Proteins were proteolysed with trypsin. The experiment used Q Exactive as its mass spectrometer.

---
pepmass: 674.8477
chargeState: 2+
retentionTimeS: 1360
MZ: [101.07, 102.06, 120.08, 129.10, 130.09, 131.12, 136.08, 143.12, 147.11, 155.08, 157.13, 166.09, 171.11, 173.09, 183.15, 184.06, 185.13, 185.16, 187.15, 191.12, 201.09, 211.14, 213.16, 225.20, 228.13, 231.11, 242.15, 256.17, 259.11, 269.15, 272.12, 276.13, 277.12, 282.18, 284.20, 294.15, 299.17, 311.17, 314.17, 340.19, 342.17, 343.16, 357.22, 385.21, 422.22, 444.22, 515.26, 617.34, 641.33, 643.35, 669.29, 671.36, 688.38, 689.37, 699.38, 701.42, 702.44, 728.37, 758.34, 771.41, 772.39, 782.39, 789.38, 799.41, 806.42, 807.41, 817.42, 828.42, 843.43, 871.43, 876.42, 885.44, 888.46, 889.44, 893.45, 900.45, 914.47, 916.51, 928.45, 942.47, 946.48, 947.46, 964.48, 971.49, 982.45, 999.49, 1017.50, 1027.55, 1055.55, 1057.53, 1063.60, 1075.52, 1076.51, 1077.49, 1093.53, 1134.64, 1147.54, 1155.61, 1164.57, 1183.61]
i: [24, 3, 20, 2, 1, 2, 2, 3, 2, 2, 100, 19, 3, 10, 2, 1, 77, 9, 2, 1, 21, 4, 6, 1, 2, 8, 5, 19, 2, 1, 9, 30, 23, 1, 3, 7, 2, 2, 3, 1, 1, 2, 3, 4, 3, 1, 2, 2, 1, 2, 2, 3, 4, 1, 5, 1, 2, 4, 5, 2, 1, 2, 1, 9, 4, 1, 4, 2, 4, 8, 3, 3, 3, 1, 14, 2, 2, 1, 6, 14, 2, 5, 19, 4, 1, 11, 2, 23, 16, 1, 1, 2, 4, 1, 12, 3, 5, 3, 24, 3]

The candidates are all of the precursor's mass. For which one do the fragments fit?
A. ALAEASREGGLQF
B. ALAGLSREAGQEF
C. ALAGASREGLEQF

Pick A, ALAEASREGGLQF. The b and y ions that match come to 16 for A, 6 for B and 8 for C.

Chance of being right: 99%
Interpreted peaks: 101.07 imm Q; 102.06 imm E; 120.08 imm F; 143.12 int. GL-CO; 157.13 a2; 166.09 y1; 171.11 int. GL; 173.09 int. AE-CO; 185.13 b2; 201.09 int. AE; 228.13 int. GGL; 242.15 int. LQ; 256.17 b3; 272.12 int. AEA; 276.13 y2-H2O; 277.12 y2-NH3; 294.15 y2; 299.17 int. GLQ; 314.17 int. LAE; 357.22 a4; 385.21 b4; 444.22 int. EASR; 699.38 b7; 806.42 y7; 828.42 b8; 876.42 y8-NH3; 885.44 b9; 893.45 y8; 914.47 a10; 942.47 b10; 946.48 y9-H2O; 947.46 y9-NH3; 964.48 y9; 1027.55 a11; 1055.55 b11; 1075.52 y10-H2O; 1076.51 y10-NH3; 1093.53 y10; 1147.54 y11-NH3; 1155.61 a12; 1164.57 y11; 1183.61 b12